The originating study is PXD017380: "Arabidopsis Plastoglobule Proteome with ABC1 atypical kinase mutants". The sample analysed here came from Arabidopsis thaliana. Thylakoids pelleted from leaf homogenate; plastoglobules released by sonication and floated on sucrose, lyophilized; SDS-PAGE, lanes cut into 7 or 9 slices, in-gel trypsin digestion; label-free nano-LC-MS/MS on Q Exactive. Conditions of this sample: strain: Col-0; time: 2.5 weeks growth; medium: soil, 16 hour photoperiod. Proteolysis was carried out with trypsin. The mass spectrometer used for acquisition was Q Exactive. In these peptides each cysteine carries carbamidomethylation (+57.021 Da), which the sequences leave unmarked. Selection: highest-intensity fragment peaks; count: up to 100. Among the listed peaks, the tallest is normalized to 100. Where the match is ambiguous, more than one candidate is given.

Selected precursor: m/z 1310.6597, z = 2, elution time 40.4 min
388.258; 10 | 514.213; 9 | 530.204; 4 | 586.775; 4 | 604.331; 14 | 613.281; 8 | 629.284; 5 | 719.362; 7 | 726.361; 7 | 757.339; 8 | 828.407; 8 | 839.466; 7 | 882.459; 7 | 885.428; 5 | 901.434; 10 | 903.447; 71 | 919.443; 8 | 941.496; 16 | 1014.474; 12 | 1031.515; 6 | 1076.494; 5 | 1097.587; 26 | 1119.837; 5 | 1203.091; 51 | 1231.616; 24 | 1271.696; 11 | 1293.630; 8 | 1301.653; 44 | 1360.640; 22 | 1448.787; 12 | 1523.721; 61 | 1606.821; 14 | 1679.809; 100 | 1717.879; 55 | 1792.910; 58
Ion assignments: no assignments
Shortlist: unassigned